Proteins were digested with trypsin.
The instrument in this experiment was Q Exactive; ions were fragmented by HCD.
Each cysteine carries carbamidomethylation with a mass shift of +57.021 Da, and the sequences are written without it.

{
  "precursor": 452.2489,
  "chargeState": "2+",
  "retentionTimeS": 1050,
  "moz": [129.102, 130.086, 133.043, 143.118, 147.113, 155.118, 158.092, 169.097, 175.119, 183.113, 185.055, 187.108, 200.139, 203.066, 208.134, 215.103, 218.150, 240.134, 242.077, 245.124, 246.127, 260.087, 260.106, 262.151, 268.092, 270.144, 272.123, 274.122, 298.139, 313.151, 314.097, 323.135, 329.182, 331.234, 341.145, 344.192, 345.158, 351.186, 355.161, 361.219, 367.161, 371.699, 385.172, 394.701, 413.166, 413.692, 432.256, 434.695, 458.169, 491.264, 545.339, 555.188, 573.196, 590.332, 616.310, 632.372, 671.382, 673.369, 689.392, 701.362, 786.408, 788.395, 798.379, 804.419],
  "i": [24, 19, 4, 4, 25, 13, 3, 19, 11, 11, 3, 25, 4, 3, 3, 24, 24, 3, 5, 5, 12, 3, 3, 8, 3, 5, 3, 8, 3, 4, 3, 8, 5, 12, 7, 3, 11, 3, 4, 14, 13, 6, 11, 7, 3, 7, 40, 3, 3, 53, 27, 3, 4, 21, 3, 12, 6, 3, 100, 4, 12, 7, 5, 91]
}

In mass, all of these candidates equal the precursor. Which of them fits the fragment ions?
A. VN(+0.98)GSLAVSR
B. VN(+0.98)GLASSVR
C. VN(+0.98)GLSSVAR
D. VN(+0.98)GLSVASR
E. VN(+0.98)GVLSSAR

A (VN(+0.98)GSLAVSR). Per candidate, the matched b and y ions number 10 for A, 7 for B, 7 for C, 8 for D and 6 for E.

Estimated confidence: 99%
Peak identities:
- 689.392: y7
- 804.419: y8
- 432.256: y4
- 545.339: y5
- 187.108: a2
- 215.103: b2
- 361.219: y3
- 632.372: y6
- 786.408: y8-H2O
- 175.119: y1
- 262.151: y2
- 341.145: b4-H2O
- 671.382: y7-H2O
- 245.124: y2-NH3
- 242.077: internal-N(+0.98)GS-H2O
- 329.182: internal-GSLA
- 272.123: b3
- 260.087: internal-N(+0.98)GS
- 344.192: y3-NH3
- 158.092: y1-NH3